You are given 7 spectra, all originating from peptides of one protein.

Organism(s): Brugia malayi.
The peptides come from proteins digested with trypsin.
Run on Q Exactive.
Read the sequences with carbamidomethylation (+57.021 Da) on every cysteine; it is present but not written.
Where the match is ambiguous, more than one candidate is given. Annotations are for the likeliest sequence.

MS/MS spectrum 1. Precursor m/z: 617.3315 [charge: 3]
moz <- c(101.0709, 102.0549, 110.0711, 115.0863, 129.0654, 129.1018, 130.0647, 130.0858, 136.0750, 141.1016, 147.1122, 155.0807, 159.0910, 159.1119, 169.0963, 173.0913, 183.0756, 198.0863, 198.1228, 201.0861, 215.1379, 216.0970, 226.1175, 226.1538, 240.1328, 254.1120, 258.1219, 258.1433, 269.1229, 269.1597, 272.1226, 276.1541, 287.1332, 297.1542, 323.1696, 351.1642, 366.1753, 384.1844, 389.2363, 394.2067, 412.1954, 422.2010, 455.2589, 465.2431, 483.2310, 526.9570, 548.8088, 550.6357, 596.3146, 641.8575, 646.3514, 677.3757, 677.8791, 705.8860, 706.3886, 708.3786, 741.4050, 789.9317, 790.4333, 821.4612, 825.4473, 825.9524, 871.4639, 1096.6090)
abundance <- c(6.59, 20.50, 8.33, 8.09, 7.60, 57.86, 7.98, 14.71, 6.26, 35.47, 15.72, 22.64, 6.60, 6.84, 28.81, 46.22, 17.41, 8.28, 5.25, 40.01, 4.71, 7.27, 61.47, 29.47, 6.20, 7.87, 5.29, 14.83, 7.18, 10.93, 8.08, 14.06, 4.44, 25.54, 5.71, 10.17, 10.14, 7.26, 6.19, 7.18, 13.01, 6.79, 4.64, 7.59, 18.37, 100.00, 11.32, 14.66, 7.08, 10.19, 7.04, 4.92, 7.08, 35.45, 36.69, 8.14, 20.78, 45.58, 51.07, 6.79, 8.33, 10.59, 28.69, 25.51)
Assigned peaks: 147.1122 = y1 | 276.1541 = y2 | 389.2363 = y3 | 646.3514 = y5 | 871.4639 = y7 | 1096.6090 = y9 | 548.8088 = y9++ | 641.8575 = y11++ | 677.3757 = y12++ | 705.8860 = y13++ | 741.4050 = y14++ | 789.9317 = y15++ | 526.9570 = y15+++ | 825.4473 = y16++ | 550.6357 = y16+++ | 201.0861 = b2 | 272.1226 = b3 | 129.1018 = y1-H2O | 130.0858 = y1-NH3 | 258.1433 = y2-H2O | 183.0756 = b2-H2O | 254.1120 = b3-H2O | 351.1642 = b4-H2O | 422.2010 = b5-H2O | 102.0549 = a1 | 173.0913 = a2 | 198.0863 = GAS-H2O internal | 216.0970 = GAS internal | 226.1175 = PAG internal | 240.1328 = AAP internal | 287.1332 = AGAS internal | 297.1542 = APAG internal | 384.1844 = PAGAS internal | 412.1954 = PQW internal | 483.2310 = PQWA internal | 596.3146 = PQWAI internal | 708.3786 = PKPQWA internal | 101.0709 = immonium Q | 159.0910 = immonium W | 677.8791 = y12++ isotope | 706.3886 = y13++ isotope | 790.4333 = y15++ isotope | 825.9524 = y16++ isotope
Best match: EAAPAGASVPKPQWAIEK
Reliability: firm, 99%

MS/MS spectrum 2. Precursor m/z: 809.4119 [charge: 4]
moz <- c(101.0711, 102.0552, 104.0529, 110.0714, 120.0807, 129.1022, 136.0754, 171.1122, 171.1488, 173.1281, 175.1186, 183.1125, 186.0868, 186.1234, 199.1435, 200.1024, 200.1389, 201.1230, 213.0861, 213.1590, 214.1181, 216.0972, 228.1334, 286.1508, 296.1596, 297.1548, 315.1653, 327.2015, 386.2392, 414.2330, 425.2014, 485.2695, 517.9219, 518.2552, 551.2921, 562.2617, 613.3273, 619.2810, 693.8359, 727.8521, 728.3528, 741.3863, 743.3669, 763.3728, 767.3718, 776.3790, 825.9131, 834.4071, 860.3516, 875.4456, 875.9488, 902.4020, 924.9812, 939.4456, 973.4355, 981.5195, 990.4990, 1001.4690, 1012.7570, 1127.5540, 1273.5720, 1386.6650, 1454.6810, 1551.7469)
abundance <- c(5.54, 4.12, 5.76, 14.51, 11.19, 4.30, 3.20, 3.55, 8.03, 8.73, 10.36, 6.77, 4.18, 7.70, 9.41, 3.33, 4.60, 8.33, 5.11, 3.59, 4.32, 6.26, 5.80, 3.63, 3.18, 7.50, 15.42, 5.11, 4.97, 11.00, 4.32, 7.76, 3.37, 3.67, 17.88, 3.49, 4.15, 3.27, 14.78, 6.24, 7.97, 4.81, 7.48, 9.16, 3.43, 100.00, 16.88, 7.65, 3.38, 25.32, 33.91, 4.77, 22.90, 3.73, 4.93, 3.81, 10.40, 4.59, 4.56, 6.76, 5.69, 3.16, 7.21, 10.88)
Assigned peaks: 175.1186 = y1 | 551.2921 = y4 | 763.3728 = y6 | 834.4071 = y7 | 990.4990 = y9 | 1127.5540 = y10 | 727.8521 = y13++ | 1551.7469 = y14 | 776.3790 = y14++ | 517.9219 = y14+++ | 825.9131 = y15++ | 875.4456 = y16++ | 924.9812 = y17++ | 981.5195 = y18++ | 201.1230 = b2 | 315.1653 = b3 | 414.2330 = b4 | 485.2695 = b5 | 613.3273 = b7 | 741.3863 = b8 | 1273.5720 = b13 | 1386.6650 = b14 | 286.1508 = y2-NH3 | 767.3718 = y14-H2O++ | 183.1125 = b2-H2O | 297.1548 = b3-H2O | 939.4456 = b10-H2O | 173.1281 = a2 | 386.2392 = a4 | 171.1122 = VA internal | 171.1488 = VV-CO internal | 186.0868 = AN internal | 186.1234 = NV-CO internal | 199.1435 = VV internal | 200.1024 = AQ internal | 200.1389 = NL-CO internal | 213.0861 = PD internal | 213.1590 = LV internal | 214.1181 = NV internal | 216.0972 = TN internal | 228.1334 = NL internal | 296.1596 = PPT internal | 327.2015 = NLV internal | 425.2014 = PPTE internal | 562.2617 = PPTEH internal | 619.2810 = PPTEHG internal | 101.0711 = immonium Q | 102.0552 = immonium E | 104.0529 = immonium M | 110.0714 = immonium H | 120.0807 = immonium F | 518.2552 = y14+++ isotope | 728.3528 = y13++ isotope | 875.9488 = y16++ isotope
Best match: VTNVAGAQESMANLVVVPPTEHGVAPDFTQR
Reliability: firm, 99%

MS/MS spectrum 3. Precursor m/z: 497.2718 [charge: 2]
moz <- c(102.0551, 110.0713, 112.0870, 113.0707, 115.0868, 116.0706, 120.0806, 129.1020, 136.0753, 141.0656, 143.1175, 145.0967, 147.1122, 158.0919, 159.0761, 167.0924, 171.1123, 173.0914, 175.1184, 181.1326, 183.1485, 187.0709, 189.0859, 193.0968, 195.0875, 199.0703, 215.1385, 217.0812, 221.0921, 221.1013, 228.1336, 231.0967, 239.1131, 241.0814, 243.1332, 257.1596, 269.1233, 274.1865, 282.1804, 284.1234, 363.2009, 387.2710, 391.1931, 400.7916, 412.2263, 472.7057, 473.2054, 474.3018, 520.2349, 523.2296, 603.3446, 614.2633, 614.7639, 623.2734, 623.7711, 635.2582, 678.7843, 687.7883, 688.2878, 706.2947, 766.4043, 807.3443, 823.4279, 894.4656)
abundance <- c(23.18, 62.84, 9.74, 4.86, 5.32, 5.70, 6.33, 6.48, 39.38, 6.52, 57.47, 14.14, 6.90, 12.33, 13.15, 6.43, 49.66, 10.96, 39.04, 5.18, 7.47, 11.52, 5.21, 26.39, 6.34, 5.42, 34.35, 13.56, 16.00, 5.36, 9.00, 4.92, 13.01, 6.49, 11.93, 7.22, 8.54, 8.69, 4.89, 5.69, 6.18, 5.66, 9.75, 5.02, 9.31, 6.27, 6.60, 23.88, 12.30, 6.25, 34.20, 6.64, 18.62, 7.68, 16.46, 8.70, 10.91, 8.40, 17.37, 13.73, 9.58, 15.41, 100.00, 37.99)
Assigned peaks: 175.1184 = y1 | 274.1865 = y2 | 387.2710 = y3 | 474.3018 = y4 | 603.3446 = y5 | 766.4043 = y6 | 823.4279 = y7 | 894.4656 = y8 | 171.1123 = b2 | 228.1336 = b3 | 391.1931 = b4 | 520.2349 = b5 | 158.0919 = y1-NH3 | 257.1596 = y2-NH3 | 143.1175 = a2 | 363.2009 = a4 | 189.0859 = ES-CO internal | 193.0968 = GY-CO internal | 199.0703 = ES-H2O internal | 217.0812 = ES internal | 221.0921 = GY internal | 102.0551 = immonium E | 112.0870 = immonium R-NH3 | 136.0753 = immonium Y
Best match: VAGYESIVR
Reliability: firm, 99%

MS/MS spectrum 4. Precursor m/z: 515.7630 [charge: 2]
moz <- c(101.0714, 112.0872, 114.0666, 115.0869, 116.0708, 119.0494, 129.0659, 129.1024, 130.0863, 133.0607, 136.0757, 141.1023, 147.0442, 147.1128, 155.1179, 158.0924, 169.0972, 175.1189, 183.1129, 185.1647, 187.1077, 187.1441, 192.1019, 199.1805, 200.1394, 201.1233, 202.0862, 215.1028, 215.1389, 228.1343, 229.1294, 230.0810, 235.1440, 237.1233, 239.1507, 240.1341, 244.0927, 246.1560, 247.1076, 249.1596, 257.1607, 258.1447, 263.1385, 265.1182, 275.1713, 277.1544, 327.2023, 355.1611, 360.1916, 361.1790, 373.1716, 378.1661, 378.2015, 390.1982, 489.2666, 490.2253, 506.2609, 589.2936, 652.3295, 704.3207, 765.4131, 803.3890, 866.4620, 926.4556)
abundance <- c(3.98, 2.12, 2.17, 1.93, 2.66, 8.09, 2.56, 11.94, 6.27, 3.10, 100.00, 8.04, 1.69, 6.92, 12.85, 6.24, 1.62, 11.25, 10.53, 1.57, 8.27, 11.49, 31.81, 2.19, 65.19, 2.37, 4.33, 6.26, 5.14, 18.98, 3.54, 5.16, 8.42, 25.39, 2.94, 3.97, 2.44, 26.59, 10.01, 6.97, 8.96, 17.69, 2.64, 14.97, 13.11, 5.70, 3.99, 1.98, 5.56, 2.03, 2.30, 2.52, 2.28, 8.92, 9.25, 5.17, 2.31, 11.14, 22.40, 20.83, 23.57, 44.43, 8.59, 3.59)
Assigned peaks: 175.1189 = y1 | 246.1560 = y2 | 361.1790 = y3 | 490.2253 = y4 | 589.2936 = y5 | 704.3207 = y6 | 803.3890 = y7 | 228.1343 = b2 | 327.2023 = b3 | 158.0924 = y1-NH3 | 229.1294 = y2-NH3 | 652.3295 = b6-H2O | 200.1394 = a2 | 112.0872 = immonium R-NH3
Best match: NIVDVEDAR
Reliability: firm, 99%
Probably co-isolated: YTIYVDQK, 2+, precursor 515.27. Ions: 147.1128 = y1 | 265.1182 = b2 | 275.1713 = y2 | 378.2015 = b3 | 390.1982 = y3 | 489.2666 = y4 | 765.4131 = y6 | 866.4620 = y7

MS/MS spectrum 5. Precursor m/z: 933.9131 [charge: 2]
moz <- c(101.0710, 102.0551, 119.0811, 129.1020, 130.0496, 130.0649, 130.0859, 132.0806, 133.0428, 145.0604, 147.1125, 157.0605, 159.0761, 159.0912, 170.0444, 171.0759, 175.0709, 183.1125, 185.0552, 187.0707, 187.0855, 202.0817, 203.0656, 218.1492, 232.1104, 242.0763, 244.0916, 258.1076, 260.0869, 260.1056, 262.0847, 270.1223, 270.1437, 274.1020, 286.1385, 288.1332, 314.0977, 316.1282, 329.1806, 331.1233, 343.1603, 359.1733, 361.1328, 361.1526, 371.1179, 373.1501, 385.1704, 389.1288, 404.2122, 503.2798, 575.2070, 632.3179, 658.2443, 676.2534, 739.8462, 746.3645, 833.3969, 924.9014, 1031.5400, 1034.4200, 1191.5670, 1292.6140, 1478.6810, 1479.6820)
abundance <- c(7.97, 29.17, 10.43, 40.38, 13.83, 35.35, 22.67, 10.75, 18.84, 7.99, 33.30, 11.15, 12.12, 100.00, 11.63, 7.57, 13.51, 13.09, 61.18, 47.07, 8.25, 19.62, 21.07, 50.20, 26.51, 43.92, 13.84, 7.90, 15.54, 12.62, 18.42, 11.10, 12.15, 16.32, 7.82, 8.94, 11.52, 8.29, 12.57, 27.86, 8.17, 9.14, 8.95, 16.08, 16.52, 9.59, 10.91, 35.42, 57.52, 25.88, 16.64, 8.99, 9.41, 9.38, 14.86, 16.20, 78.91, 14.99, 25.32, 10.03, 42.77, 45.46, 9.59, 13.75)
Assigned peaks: 147.1125 = y1 | 218.1492 = y2 | 404.2122 = y4 | 503.2798 = y5 | 632.3179 = y6 | 746.3645 = y7 | 833.3969 = y8 | 1031.5400 = y10 | 1191.5670 = y11 | 1292.6140 = y12 | 1478.6810 = y13 | 739.8462 = y13++ | 203.0656 = b2 | 260.0869 = b3 | 389.1288 = b4 | 575.2070 = b5 | 676.2534 = b6 | 1034.4200 = b9 | 129.1020 = y1-H2O | 130.0859 = y1-NH3 | 329.1806 = y3-H2O | 185.0552 = b2-H2O | 242.0763 = b3-H2O | 371.1179 = b4-H2O | 658.2443 = b6-H2O | 175.0709 = a2 | 361.1328 = a4 | 924.9014 = p-H2O++ | 145.0604 = SG internal | 159.0761 = GE-CO internal | 187.0707 = GE internal | 202.0817 = SN internal | 232.1104 = CV-CO internal | 244.0916 = NE internal | 258.1076 = GEA internal | 260.1056 = CV internal | 262.0847 = TC internal | 270.1223 = WT-H2O internal | 274.1020 = SGE internal | 286.1385 = EVG internal | 288.1332 = WT internal | 316.1282 = EW internal | 331.1233 = SNE internal | 343.1603 = NEV internal | 359.1733 = CVV internal | 361.1526 = TCV internal | 373.1501 = GEW internal | 102.0551 = immonium E | 133.0428 = immonium C(cam) | 159.0912 = immonium W | 1479.6820 = y13 isotope
Best match: DSGEWTCVVSNEVGEAK
Reliability: firm, 99%

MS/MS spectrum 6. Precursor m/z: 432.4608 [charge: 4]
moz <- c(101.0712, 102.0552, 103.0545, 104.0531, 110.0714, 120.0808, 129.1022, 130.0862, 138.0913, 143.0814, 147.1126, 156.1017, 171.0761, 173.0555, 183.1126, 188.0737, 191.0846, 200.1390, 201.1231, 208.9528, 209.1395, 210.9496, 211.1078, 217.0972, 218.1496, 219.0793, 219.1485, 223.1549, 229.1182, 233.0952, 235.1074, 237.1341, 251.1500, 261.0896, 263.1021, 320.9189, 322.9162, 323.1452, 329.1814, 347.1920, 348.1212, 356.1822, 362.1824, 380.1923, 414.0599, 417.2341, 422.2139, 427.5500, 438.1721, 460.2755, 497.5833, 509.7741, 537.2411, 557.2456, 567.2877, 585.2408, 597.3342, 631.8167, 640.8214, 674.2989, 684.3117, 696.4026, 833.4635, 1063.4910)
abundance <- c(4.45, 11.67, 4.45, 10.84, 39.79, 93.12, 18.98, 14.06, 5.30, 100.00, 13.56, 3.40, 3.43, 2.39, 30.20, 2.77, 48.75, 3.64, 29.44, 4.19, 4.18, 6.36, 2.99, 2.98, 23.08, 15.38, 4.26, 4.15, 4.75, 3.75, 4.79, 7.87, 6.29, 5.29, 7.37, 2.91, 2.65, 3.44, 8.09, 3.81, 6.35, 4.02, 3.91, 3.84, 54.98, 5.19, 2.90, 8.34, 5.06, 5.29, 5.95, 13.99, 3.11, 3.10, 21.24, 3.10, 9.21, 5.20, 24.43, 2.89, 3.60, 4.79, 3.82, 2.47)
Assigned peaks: 147.1126 = y1 | 218.1496 = y2 | 347.1920 = y3 | 460.2755 = y4 | 597.3342 = y5 | 696.4026 = y6 | 833.4635 = y7 | 417.2341 = y7++ | 509.7741 = y9++ | 567.2877 = y10++ | 640.8214 = y11++ | 427.5500 = y11+++ | 219.0793 = b2 | 348.1212 = b3 | 129.1022 = y1-H2O | 130.0862 = y1-NH3 | 200.1390 = y2-H2O | 201.1231 = y2-NH3 | 329.1814 = y3-H2O | 631.8167 = y11-H2O++ | 191.0846 = a2 | 173.0555 = DG internal | 209.1395 = HV-CO internal | 211.1078 = EV-H2O internal | 223.1549 = HL-CO internal | 229.1182 = EV internal | 233.0952 = ME-CO internal | 235.1074 = FD-CO internal | 237.1341 = HV internal | 251.1500 = HL internal | 261.0896 = ME internal | 263.1021 = FD internal | 323.1452 = GQH internal | 362.1824 = HLE-H2O internal | 380.1923 = HLE internal | 422.2139 = GQHV internal | 438.1721 = DGQH internal | 101.0712 = immonium Q | 102.0552 = immonium E | 104.0531 = immonium M | 110.0714 = immonium H | 120.0808 = immonium F
Best match: SMEVFDGQHVHLEAK
Reliability: firm, 99%

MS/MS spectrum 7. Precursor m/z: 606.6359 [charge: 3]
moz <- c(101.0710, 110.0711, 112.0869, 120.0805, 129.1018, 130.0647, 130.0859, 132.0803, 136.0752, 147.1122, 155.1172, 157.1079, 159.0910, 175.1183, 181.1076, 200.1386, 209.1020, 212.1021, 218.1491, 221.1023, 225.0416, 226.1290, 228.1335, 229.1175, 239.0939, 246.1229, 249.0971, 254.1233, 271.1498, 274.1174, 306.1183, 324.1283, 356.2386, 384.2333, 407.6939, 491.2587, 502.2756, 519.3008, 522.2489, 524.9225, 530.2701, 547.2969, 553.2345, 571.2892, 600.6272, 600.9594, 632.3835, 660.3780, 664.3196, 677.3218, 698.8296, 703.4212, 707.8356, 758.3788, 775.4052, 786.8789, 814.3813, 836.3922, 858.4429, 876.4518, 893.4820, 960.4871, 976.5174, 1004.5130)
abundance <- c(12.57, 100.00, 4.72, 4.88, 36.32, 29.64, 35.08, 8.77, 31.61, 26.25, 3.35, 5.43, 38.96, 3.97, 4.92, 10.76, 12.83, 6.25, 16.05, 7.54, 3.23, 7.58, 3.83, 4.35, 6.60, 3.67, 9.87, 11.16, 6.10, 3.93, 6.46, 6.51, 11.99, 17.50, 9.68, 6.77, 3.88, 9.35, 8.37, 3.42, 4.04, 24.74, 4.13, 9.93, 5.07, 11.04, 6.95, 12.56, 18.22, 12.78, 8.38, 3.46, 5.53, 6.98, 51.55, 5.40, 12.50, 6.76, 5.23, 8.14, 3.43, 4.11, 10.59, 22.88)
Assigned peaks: 147.1122 = y1 | 218.1491 = y2 | 491.2587 = y4 | 677.3218 = y6 | 814.3813 = y7 | 407.6939 = y7++ | 522.2489 = y9++ | 271.1498 = b2 | 384.2333 = b3 | 547.2969 = b4 | 660.3780 = b5 | 775.4052 = b6 | 876.4518 = b7 | 1004.5130 = b8 | 571.2892 = b9++ | 664.3196 = b11++ | 707.8356 = b12++ | 836.3922 = b14++ | 129.1018 = y1-H2O | 130.0859 = y1-NH3 | 200.1386 = y2-H2O | 254.1233 = b2-NH3 | 530.2701 = b4-NH3 | 758.3788 = b6-NH3 | 858.4429 = b7-H2O | 698.8296 = b12-H2O++ | 356.2386 = a3 | 519.3008 = a4 | 632.3835 = a5 | 976.5174 = a8 | 600.6272 = p-H2O+++ | 600.9594 = p-NH3+++ | 181.1076 = HA-CO internal | 209.1020 = HA internal | 228.1335 = NI internal | 229.1175 = LD internal | 246.1229 = SW-CO internal | 274.1174 = SW internal | 324.1283 = HAD internal | 101.0710 = immonium Q | 110.0711 = immonium H | 112.0869 = immonium R-NH3 | 136.0752 = immonium Y | 159.0910 = immonium W
Best match: RNIYLDTQHADSWAK
Reliability: firm, 99%

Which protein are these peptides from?
Prion-like-, putative (Bma-ketn-1, A0A4E9FQM8).